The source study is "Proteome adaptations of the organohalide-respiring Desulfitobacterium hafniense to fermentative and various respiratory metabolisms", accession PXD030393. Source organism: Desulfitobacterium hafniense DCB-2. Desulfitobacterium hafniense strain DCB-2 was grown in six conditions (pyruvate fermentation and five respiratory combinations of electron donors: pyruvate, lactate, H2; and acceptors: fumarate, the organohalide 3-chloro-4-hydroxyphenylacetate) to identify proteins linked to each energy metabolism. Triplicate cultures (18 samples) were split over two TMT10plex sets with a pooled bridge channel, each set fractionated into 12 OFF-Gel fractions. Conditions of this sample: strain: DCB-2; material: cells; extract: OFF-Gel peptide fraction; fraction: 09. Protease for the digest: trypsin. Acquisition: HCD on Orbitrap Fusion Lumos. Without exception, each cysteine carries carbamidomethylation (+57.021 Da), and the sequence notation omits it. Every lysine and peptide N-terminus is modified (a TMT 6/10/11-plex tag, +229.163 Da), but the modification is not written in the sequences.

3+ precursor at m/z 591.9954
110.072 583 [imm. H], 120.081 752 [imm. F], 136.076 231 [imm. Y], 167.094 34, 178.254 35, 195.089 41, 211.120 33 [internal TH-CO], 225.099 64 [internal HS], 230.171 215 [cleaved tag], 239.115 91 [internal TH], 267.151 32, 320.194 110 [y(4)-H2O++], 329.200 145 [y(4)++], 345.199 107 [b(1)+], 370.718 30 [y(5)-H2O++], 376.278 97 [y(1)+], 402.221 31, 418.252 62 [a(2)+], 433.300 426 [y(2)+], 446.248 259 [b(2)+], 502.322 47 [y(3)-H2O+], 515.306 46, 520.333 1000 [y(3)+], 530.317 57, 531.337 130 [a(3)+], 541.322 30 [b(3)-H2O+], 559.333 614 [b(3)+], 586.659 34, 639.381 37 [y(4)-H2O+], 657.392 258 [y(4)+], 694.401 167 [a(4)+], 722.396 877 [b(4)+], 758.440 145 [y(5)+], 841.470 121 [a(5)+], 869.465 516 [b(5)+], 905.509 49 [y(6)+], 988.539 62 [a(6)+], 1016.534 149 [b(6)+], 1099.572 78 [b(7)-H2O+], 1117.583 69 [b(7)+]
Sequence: DTLYFFTHSGK
Match probability: 99%
Modified residues: only the fixed ones; Chemical formula: C78[13C]8H126N16[15N]2O22; Error: +7.9 ppm; Matched intensity: 96%; Cleavages seen: 10 of 10; From protein: DNA topoisomerase (ATP-hydrolyzing) (Dhaf_2677, B8FW91); Protein positions: 553-563; Precursor neutral mass: 1772.964 Da